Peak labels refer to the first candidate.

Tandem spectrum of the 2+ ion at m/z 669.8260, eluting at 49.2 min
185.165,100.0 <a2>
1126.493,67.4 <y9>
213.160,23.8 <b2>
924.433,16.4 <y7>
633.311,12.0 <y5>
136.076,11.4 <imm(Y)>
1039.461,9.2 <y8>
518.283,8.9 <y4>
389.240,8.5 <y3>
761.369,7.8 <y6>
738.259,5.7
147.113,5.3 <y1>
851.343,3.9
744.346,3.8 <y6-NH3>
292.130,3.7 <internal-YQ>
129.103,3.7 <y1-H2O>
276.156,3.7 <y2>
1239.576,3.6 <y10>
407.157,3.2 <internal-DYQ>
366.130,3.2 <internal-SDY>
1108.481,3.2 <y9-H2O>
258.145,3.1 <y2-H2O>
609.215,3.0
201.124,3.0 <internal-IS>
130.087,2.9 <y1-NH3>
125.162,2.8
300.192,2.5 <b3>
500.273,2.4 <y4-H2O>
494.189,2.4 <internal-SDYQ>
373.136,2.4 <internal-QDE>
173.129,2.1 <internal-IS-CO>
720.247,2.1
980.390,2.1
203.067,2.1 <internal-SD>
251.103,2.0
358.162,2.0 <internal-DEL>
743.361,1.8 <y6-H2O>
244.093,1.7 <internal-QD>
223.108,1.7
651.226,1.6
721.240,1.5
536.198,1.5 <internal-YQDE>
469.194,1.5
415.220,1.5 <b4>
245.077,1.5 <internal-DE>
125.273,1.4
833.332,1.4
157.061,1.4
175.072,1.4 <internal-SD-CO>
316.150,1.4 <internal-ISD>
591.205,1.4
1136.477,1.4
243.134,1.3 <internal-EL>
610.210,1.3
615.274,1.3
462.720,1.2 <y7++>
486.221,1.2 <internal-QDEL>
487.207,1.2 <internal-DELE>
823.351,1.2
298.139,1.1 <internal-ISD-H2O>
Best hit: VISDYQDELEK
Match probability: 99%
Competing matches: none
Mods: none
Monoisotopic mass: 1337.6351 Da
Bond coverage: 10 of 10
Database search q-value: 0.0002
Protein match: Ppic-type ppiase domain protein (PBR_2816, D8DZV5)
Taxon: Segatella baroniae
Observed mass: 1337.637 Da
Stretches of unproven order: none

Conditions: The analysed material came from Segatella baroniae B14. The proteins were cleaved with trypsin. Acquired on Q Exactive HF with HCD.